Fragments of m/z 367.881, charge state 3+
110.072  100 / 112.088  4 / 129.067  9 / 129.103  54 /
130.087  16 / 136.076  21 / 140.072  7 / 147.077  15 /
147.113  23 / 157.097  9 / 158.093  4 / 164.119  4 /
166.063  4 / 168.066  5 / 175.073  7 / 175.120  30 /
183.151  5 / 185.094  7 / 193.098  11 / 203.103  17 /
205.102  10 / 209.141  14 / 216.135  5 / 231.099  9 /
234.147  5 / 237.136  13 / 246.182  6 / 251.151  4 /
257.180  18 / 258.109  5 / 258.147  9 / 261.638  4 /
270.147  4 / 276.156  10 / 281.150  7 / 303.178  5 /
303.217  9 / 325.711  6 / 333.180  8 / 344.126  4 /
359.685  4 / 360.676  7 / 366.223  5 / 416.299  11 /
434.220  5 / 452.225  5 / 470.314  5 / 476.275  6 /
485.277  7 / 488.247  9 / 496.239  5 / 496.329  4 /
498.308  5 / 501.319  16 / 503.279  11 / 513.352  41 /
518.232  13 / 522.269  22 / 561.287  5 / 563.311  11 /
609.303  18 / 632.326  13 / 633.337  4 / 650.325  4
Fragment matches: {"110.072": "imm(H)", "513.352": "y4+", "175.120": "y1+", "257.180": "y4++", "209.141": "a2+", "237.136": "b2+", "416.299": "y3+", "303.217": "y2+", "325.711": "y5++", "452.225": "b4+", "434.220": "b4-H2O+", "112.088": "imm(R-NH3)", "158.093": "y1-NH3+", "496.329": "y4-NH3+"}
Assignment: HVSQHPIKR
Estimated probability: 0.99
Calculated monoisotopic mass: 1100.6203 Da; Matched intensity: 35%; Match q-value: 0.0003; Observed mass: 1100.621 Da

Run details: Proteins were proteolysed with trypsin. The technique used to fragment the peptides was HCD.